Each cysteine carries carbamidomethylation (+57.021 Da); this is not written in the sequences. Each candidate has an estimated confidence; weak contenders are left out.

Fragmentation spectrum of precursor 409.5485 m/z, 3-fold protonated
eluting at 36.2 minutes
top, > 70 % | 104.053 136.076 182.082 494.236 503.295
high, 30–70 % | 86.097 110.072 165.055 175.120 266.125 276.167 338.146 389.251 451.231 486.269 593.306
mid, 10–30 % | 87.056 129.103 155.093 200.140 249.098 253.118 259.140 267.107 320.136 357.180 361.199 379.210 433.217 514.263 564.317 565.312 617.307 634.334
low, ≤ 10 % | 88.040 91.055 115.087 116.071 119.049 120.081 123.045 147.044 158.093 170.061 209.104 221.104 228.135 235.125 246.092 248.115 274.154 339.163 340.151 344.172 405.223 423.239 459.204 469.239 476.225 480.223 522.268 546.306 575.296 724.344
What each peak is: y1 +R = 175.120; y2 +T = 276.167; y3 +L = 389.251; y4 +N = 503.295; y5 +M = 634.334; b2 +HQ = 266.125; b3 +L = 379.210; b4 +D = 494.236; b5 +V = 593.306; b6 +M = 724.344; y1-NH3 = 158.093; y2-NH3 = 259.140; y4-NH3 = 486.269; y5-NH3 = 617.307; b2-H2O = 248.115; b2-NH3 = 249.098; b3-H2O = 361.199; b4-H2O = 476.225; b5-H2O = 575.296; a5 = 565.312; internal-NL-CO = 200.140; internal-NL = 228.135; internal-MN = 246.092; internal-QLD = 357.180; immonium L/I = 86.097; immonium N = 87.056; immonium D = 88.040; immonium M = 104.053; immonium H = 110.072
Best candidate: HQLDVMNLTR
Posterior probability: 99%
Runners-up: -
Error: -0.1 ppm; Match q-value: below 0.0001; Taxon: Gibberella zeae; Residues whose order the peaks leave open: H1-Q2

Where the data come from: The sample was taken from Fusarium graminearum. Experimental condition: extract: stress granule-enriched fraction. Proteins were subjected to digestion with trypsin. The experiment used Q Exactive as its mass spectrometer.